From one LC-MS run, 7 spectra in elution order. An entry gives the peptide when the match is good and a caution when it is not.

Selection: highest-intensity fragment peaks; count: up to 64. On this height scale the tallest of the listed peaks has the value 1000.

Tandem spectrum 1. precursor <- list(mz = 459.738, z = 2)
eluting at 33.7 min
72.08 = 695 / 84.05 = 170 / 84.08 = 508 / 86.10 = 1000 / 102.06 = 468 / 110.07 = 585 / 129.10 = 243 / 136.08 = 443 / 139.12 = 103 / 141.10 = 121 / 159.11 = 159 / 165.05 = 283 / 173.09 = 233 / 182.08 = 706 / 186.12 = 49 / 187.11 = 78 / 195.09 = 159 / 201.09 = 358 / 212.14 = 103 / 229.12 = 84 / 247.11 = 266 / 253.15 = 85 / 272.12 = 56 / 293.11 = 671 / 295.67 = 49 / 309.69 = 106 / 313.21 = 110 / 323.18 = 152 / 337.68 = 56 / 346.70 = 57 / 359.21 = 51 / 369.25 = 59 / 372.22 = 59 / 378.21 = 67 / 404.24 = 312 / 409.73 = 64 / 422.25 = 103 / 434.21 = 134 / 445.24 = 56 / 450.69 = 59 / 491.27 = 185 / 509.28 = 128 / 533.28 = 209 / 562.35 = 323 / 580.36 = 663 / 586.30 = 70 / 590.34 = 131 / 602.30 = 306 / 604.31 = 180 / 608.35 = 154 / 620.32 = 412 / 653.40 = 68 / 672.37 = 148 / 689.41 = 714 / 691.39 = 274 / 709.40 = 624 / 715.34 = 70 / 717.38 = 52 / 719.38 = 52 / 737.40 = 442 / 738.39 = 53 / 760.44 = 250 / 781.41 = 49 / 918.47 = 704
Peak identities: 182.08: y1 +Y | 781.41: y7 | 195.09: b2 +HG | 323.18: b3 +K | 422.25: b4 +V | 509.28: b5 +S | 608.35: b6 +V | 737.40: b7 +E | 293.11: y2-H2O | 404.24: b4-H2O | 491.27: b5-H2O | 590.34: b6-H2O | 295.67: b6-H2O++ | 719.38: b7-H2O | 709.40: a7 | 918.47: precursor | 72.08: immonium V | 84.05: immonium E-H2O | 84.08: immonium K-NH3 | 102.06: immonium E | 110.07: immonium H | 136.08: immonium Y
Putative peptide: HGKVSVEY
Reliability: high
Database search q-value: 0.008 | Taxon: Homo sapiens | Observed mass: 917.461 Da | Residues the ladder does not order: none

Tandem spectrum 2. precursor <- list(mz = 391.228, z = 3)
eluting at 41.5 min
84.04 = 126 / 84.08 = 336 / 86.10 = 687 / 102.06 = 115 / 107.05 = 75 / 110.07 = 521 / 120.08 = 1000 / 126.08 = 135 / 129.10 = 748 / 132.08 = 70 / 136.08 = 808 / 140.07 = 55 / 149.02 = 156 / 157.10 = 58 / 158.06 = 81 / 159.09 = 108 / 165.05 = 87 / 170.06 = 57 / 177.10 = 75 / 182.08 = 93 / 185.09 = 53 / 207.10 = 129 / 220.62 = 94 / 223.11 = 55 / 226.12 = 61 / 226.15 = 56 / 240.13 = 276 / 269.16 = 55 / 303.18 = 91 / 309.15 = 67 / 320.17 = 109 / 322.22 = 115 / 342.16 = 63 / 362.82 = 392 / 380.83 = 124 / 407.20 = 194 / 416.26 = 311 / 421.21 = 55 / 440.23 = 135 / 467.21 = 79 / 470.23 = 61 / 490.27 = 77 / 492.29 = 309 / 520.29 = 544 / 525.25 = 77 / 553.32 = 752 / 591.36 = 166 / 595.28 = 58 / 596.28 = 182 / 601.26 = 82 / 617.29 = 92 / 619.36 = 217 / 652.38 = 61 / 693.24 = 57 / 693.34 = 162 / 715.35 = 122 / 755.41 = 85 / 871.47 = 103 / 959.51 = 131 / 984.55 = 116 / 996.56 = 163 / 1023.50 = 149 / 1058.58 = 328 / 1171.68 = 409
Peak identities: 416.26: y3 +QRL | 553.32: y4 +H | 320.17: b2 +RY | 407.20: b3 +S | 520.29: b4 +L | 619.36: b5 +V | 492.29: a4 | 591.36: a5 | 84.04: immonium Q-NH3 | 86.10: immonium L/I | 110.07: immonium H | 136.08: immonium Y
Putative peptide: RYSLVHQRL
Reliability: fairly high
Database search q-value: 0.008 | Taxon: Homo sapiens | Observed mass: 1170.662 Da | Residues the ladder does not order: R1-Y2, Q7-L9

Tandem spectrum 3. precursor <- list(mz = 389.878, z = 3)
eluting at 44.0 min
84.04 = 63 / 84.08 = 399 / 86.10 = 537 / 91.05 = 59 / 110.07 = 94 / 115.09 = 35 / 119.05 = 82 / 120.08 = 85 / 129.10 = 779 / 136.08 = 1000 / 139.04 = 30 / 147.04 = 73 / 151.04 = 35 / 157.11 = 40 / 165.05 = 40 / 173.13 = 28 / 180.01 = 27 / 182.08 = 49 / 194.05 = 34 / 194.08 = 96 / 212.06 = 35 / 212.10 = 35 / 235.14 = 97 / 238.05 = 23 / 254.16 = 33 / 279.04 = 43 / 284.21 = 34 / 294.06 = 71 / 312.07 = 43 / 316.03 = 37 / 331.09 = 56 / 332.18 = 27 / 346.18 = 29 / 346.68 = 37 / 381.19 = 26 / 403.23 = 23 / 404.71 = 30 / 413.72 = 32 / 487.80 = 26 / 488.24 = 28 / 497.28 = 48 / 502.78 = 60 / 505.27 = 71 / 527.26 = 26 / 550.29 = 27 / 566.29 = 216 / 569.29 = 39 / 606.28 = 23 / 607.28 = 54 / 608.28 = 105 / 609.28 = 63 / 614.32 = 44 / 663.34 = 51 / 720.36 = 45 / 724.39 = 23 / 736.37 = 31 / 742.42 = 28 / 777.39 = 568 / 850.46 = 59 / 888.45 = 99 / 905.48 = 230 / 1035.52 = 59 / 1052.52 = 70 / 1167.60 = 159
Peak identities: 182.08: y1 +Y | 566.29: y4 +LRD | 663.34: y5 +P | 332.18: y5++ | 720.36: y6 +G | 777.39: y7 +G | 905.48: y8 +K | 502.78: y9++ +V | 505.27: b5 | 888.45: y8-NH3 | 488.24: b5-NH3 | 235.14: a2 | 212.10: internal GGP | 84.08: immonium K-NH3 | 86.10: immonium L/I | 136.08: immonium Y
Putative peptide: YVKGGPLRDY
Reliability: high
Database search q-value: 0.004 | Taxon: Homo sapiens | Observed mass: 1166.612 Da | Residues the ladder does not order: L7-D9

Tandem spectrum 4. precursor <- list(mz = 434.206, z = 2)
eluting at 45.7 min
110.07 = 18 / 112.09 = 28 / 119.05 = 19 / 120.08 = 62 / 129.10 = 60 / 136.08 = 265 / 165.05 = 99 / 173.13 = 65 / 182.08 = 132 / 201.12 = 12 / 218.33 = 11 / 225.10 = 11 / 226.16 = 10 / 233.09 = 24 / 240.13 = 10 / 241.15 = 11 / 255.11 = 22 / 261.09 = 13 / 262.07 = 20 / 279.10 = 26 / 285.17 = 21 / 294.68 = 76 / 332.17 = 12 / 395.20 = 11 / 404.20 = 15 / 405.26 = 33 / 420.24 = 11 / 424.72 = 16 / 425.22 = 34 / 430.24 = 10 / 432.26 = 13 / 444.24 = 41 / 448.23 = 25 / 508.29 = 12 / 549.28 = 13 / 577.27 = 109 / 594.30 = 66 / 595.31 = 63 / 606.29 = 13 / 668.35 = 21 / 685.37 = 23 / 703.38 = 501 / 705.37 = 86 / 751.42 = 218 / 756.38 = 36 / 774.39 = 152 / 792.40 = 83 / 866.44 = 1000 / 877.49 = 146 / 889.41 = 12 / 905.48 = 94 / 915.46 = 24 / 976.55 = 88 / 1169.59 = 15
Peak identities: nothing assigned
Putative peptide: no peptide assigned
Observed mass: 866.397 Da
Seems to contain ions of: RQYEKSIVNY (3+), giving 182.08: y1 | 285.17: b2 | 448.23: b3 | 577.27: b4 | 595.31: y5 | 705.37: b5 | 792.40: b6 | 905.48: b7

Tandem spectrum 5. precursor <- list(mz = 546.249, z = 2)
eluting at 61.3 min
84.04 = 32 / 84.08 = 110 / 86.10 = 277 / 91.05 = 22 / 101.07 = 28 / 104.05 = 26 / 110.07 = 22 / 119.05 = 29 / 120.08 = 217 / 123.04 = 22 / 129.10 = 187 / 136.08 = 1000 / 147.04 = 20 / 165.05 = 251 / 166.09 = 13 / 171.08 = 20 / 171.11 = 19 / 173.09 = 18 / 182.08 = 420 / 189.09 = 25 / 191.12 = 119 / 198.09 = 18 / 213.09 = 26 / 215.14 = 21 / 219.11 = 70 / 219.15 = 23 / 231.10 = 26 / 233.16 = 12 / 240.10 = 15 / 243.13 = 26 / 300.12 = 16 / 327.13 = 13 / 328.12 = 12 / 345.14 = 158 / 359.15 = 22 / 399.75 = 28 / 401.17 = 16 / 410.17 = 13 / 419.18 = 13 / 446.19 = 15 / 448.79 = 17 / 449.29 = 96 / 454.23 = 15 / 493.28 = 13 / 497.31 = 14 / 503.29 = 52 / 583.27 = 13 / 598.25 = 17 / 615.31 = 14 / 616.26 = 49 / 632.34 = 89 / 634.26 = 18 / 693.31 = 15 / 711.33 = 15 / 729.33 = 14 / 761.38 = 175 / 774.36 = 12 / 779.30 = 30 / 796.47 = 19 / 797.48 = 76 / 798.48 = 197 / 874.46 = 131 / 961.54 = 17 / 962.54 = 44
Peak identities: 182.08: y1 +Y | 345.14: y2 +Y | 189.09: b2 +TS | 419.18: b4 +TE | 634.26: b6 +QS | 171.08: b2-H2O | 401.17: b4-H2O | 616.26: b6-H2O | 729.33: b7-H2O | 213.09: internal TE-H2O | 231.10: internal TE | 359.15: internal TEQ | 446.19: internal STEQ | 84.04: immonium E-H2O | 86.10: immonium L/I | 101.07: immonium Q | 136.08: immonium Y
Putative peptide: TSTEQSLYY
Reliability: fairly high
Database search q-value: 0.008 | Taxon: Homo sapiens | Observed mass: 1090.483 Da | Residues the ladder does not order: T1-S2, T3-E4, Q5-S6

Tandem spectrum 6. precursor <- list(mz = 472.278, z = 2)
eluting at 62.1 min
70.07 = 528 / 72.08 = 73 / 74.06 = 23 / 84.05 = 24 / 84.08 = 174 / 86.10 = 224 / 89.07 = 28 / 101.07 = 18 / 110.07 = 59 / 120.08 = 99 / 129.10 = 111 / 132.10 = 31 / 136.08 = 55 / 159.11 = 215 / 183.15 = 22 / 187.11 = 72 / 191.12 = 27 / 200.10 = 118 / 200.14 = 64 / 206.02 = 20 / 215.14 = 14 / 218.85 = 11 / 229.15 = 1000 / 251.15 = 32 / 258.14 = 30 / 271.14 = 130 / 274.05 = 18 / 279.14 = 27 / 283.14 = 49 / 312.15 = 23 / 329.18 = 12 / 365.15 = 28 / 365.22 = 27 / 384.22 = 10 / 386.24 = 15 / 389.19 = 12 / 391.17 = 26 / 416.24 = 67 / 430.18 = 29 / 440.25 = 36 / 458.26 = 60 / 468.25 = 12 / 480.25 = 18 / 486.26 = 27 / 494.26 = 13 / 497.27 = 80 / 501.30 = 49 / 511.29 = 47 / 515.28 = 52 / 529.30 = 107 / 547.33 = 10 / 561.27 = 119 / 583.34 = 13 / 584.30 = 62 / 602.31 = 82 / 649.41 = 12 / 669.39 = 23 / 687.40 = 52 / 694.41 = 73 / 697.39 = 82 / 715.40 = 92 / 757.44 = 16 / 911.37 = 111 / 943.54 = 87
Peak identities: 132.10: y1 +L | 229.15: y2 +P | 757.44: y7 | 187.11: b2 +SV | 258.14: b3 +A | 386.24: b4 +K | 515.28: b5 +E | 602.31: b6 +S | 715.40: b7 +I | 497.27: b5-H2O | 584.30: b6-H2O | 697.39: b7-H2O | 159.11: a2 | 687.40: a7 | 943.54: precursor | 200.14: internal AK | 329.18: internal AKE | 458.26: internal KESI | 70.07: immonium P | 72.08: immonium V | 84.05: immonium E-H2O | 84.08: immonium K-NH3 | 86.10: immonium L/I
Putative peptide: SVAKESIPL
Reliability: fairly high
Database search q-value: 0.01 | Taxon: Homo sapiens | Observed mass: 942.541 Da | Residues the ladder does not order: S1-V2

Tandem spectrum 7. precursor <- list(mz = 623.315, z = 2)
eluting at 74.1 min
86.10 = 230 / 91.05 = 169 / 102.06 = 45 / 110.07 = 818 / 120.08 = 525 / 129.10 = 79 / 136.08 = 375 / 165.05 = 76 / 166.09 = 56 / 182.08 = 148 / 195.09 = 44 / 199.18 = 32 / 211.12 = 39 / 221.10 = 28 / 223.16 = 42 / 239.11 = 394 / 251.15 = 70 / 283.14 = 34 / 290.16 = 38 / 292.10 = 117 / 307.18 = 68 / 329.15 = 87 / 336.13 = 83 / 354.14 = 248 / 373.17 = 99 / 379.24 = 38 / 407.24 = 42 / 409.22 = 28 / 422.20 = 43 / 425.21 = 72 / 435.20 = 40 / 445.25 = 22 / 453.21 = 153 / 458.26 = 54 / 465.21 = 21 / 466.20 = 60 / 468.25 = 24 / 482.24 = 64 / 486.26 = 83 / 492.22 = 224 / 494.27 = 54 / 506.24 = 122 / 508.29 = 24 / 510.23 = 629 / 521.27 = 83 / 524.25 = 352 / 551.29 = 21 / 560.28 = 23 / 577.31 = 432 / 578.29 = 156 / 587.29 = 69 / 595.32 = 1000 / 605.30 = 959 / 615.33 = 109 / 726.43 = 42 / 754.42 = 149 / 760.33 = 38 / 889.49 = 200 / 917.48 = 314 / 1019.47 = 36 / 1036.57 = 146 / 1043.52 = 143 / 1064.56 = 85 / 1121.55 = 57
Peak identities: 182.08: y1 +Y | 329.15: y2 +F | 492.22: y3 +Y | 1019.47: y8 | 510.23: y8++ | 754.42: b7 | 917.48: b8 +Y | 1064.56: b9 +F | 199.18: a2 | 726.43: a7 | 889.49: a8 | 86.10: immonium L/I | 120.08: immonium F | 136.08: immonium Y
Putative peptide: LLDRQGAYFY
Reliability: very low
Observed mass: 1244.615 Da

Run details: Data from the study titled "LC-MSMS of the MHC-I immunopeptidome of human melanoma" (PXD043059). Species of origin: Homo sapiens. Recorded for this sample: extract: MHC class I immunoprecipitated peptides. Measurement was carried out with no protease digestion. Mass spectrometer used: orbitrap.